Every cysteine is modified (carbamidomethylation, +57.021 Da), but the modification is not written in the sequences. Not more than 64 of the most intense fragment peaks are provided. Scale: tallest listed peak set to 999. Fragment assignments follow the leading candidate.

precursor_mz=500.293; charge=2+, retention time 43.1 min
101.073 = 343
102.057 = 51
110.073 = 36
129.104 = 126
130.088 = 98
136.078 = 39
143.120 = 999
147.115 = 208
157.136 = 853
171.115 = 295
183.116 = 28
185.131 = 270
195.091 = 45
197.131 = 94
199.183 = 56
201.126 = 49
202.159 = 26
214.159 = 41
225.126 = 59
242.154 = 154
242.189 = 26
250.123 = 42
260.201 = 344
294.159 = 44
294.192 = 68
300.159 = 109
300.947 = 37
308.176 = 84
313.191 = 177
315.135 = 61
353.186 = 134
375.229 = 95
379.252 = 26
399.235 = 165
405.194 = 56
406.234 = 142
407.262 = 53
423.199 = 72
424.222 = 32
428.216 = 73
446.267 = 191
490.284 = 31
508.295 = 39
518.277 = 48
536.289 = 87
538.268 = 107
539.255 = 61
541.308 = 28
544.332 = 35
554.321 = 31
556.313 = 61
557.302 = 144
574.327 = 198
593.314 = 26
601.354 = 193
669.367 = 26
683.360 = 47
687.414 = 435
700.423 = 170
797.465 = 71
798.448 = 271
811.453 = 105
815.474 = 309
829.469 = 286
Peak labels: 143.120 [a2], 171.115 [b2], 829.469 [y7], 147.115 [y1], 601.354 [y5], 700.423 [y6], 406.234 [y7-H2O++], 129.104 [y1-H2O], 300.159 [b3], 811.453 [y7-H2O], 130.088 [y1-NH3], 308.176 [int. GHI], 102.057 [imm(E)], 294.159 [int. VGH], 110.073 [imm(H)], 544.332 [y4], 593.314 [b6]
Potential peptides:
  GIEVGHIFK (98%)
Modified residues: none; Molecular formula: C47H74N12O12; Matched intensity: 35%; From protein: Proline--tRNA ligase (proS, A0A2X0R1A9); Taxon: Brochothrix thermosphacta; Neutral mass: 998.571 Da
Likely also present: ALQLQADLK [z=2] - 185.131 [b2], 260.201 [y2], 313.191 [b3], 375.229 [y3], 446.267 [y4], 574.327 [y5], 687.414 [y6], 815.474 [y7]

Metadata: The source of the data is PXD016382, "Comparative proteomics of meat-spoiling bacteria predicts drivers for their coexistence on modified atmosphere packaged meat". Enzymatic digestion was performed using trypsin. Instrument: Q Exactive HF-X, HCD.